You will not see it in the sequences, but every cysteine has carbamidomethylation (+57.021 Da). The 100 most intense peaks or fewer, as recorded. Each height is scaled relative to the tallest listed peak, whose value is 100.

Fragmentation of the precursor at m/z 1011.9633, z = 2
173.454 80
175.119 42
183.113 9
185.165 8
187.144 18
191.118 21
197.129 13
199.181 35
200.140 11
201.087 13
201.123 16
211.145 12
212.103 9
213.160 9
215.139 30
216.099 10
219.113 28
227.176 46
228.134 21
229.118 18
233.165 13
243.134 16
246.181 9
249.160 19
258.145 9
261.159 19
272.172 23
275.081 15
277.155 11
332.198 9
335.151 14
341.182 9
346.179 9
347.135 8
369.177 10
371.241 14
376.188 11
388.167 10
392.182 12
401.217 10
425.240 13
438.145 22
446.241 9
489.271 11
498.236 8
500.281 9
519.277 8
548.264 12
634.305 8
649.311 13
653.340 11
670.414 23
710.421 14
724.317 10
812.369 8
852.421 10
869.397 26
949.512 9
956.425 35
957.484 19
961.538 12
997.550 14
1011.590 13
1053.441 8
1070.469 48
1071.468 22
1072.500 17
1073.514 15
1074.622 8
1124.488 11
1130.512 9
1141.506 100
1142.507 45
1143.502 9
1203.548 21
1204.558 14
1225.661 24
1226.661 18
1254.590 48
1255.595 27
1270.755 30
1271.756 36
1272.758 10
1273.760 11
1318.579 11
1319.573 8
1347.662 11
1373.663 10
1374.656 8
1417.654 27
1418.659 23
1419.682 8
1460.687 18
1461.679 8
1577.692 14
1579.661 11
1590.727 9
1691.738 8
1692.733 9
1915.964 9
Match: AFINCYIANSGYTNVCR (0.99)
Mods: only the fixed ones
Chemical formula: C87H131N25O27S2
Calculated mass: 2021.9088 Da
Intensity explained: 37%
Cleavages seen: 14 of 16
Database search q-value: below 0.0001
Source protein: Glutaconate CoA-transferase subunit A (gctA, D5RC25)
Protein's organism: Fusobacterium nucleatum
Identified fragments: y1 = 175.119 | a2 = 191.118 | b2 = 219.113 | b3 = 332.198 | y2 = 335.151 | int(INC) = 388.167 | int(NCY) = 438.145 | b4 = 446.241 | y4 = 548.264 | y5 = 649.311 | y6 = 812.369 | y7 = 869.397 | y8 = 956.425 | y9-NH3 = 1053.441 | y9 = 1070.469 | y9 13C = 1071.468 | y10-NH3 = 1124.488 | y10 = 1141.506 | y10 13C = 1142.507 | y10 13C2 = 1143.502 | y11 = 1254.590 | y11 13C = 1255.595 | y12 = 1417.654 | y12 13C = 1418.659 | y13 = 1577.692 | y14 = 1691.738 | y14 13C = 1692.733

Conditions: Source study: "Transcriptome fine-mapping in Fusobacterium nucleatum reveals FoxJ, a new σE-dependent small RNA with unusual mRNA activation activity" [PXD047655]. This sample is of Fusobacterium nucleatum subsp. nucleatum ATCC 23726 origin. Sample details: strain: ATCC 23726; material: cells; genome: NZ_CP028109.1. Enzyme: trypsin. Fragmentation by HCD; spectra measured on Orbitrap Fusion.